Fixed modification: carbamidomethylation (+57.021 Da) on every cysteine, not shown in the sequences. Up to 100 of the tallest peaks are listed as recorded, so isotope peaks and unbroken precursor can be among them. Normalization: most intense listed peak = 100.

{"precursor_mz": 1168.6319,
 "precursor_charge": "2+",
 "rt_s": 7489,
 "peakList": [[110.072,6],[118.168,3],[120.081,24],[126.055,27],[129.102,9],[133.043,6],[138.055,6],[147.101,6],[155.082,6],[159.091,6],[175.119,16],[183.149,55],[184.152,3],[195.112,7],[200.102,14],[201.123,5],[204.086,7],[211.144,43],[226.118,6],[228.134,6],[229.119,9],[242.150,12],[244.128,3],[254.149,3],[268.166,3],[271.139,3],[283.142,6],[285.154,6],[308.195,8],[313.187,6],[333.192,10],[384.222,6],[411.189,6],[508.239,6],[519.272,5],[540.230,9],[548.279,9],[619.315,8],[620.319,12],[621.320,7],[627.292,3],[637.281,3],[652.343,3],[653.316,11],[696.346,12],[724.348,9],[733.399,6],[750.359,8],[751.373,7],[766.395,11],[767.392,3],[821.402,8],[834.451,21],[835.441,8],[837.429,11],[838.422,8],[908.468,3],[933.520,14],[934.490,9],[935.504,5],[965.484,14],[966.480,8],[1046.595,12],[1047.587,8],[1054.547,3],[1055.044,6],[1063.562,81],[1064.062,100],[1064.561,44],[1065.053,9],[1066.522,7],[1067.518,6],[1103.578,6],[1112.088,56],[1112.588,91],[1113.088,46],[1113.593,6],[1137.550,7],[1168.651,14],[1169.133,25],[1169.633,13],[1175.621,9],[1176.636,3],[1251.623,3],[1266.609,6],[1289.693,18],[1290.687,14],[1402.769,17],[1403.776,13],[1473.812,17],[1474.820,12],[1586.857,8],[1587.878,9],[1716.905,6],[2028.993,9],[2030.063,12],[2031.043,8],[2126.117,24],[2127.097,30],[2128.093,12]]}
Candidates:
1. LPPPSEELALNELVTLTCLAR (99%)
Modifications: only the fixed ones
Molecular formula: C103H174N26O33S
Calculated mass: 2335.2457 Da
Precursor mass error: +1.5 ppm
Matched intensity: 61%
Bonds covered: 14 of 20
Measured neutral mass: 2335.249 Da
Specificity: one end was not made by the enzyme
Residues whose order the peaks leave open: P4-E7, N11-E12, C18-A20
Peak labels:
ion	m/z
imm C(cam)	133.04
y(1)	175.12
a(2)	183.15
a(2) isotope	184.15
int(PP)	195.11
int(VT)	201.12
b(2)	211.14
int(LN)	228.13
b(3)	308.20
int(PPSE)	411.19
int(PPPSE)	508.24
y(4)	519.27
int(PPSEE)	540.23
y(5)	620.32
y(5) isotope	621.32
int(PPPSEE)	637.28
int(PPSEEL)	653.32
y(6)	733.40
b(7)	750.36
y(7)	834.45
y(8)	933.52
b(9)	934.49
y(9)	1046.60
y(19)-H2O 2+	1054.55
y(19)-NH3 2+	1055.04
y(19) 2+	1063.56
y(19) 2+ isotope	1064.06
y(19) 2+ 2nd isotope	1064.56
y(20)-NH3 2+	1103.58
y(20) 2+	1112.09
y(20) 2+ isotope	1112.59
y(20) 2+ 2nd isotope	1113.09
y(20) 2+ 3rd isotope	1113.59
y(11)	1289.69
y(11) isotope	1290.69
y(12)	1402.77
y(12) isotope	1403.78
y(13)	1473.81
y(13) isotope	1474.82
y(19)	2126.12

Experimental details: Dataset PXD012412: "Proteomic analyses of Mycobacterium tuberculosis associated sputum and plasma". Species in the dataset: Mycobacterium tuberculosis and Homo sapiens. Recorded for this sample: extract: FASP tryptic digest. The digest was prepared with trypsin. Tandem mass spectra were obtained on Q Exactive by means of HCD fragmentation.